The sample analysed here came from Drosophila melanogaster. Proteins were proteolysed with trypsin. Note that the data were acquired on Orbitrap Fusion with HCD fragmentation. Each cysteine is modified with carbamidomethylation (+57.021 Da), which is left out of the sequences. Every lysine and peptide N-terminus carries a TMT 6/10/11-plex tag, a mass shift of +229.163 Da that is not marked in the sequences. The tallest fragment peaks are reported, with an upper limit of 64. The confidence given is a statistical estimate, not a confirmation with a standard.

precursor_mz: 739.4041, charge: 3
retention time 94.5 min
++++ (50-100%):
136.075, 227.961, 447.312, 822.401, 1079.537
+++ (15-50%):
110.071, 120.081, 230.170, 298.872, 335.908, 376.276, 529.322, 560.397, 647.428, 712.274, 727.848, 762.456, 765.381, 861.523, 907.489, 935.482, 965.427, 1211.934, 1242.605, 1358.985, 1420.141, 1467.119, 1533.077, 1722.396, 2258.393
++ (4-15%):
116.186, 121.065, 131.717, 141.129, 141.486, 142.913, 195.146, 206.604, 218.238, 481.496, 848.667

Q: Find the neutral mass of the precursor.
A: Subtract 1.00728 from the m/z and multiply the result by 3: 2215.190 Da.

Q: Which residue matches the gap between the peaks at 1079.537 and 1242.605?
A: The residue mass of tyrosine (Y) is 163.063, which matches the gap of 163.068.

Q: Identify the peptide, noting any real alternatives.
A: ICDFGISGYLVDSIAK
Confidence: 0.99

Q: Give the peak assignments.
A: [(376.276, "y(1)"), (447.312, "y(2)"), (560.397, "y(3)"), (647.428, "y(4)"), (762.456, "y(5)"), (861.523, "y(6)"), (765.381, "b(4)"), (822.401, "b(5)"), (935.482, "b(6)"), (1079.537, "b(8)"), (1242.605, "b(9)"), (907.489, "a(6)"), (120.081, "imm F"), (136.075, "imm Y"), (230.170, "intact tag")]